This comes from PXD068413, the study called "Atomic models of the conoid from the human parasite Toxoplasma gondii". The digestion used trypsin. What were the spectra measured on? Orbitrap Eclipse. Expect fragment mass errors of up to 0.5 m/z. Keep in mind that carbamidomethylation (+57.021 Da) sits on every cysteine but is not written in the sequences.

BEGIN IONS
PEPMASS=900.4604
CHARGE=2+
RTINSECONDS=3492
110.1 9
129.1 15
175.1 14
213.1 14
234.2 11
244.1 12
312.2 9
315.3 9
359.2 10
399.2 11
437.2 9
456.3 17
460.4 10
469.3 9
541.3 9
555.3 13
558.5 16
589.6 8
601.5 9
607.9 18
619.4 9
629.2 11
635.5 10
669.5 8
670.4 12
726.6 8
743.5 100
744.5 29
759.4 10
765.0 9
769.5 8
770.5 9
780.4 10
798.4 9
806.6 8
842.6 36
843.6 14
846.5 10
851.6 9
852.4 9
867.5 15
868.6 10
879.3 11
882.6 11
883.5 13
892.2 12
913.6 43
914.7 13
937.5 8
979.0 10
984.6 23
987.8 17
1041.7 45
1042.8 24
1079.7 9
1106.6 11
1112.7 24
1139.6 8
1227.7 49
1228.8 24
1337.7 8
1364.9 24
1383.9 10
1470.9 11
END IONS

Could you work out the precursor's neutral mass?
1798.906 Da, obtained as 2 × (m/z − 1.00728).

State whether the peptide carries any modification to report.
No reportable modification.

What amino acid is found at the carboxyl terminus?
R, arginine.

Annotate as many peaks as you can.
y1 +R (175.1) | y4 +LAT (460.4) | y7 +PGE (743.5) | y8 +V (842.6) | y9 +A (913.6) | y10 +A (984.6) | y11 +G (1041.7) | y12 +A (1112.7) | y13 +D (1227.7) | y15 +GV (1383.9) | y16 +S (1470.9) | b8 (759.4) | b3-H2O (312.2) | b5-H2O (456.3) | b6-H2O (555.3) | b7-H2O (670.4) | b9-H2O (798.4) | y7 iso1 (744.5) | y8 iso1 (843.6) | y9 iso1 (914.7) | y11 iso1 (1042.8) | y13 iso1 (1228.8)

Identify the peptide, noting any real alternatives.
1. ETVSGVDAGAAVPGELATR - 0.99

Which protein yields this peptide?
Phosphodiesterase (TGME49_293000, A0A125YIU9), residues 1006 to 1024.

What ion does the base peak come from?
The peak at m/z 743.5 comes from y7, that is, the last 7 residues (PGELATR), charge 1+.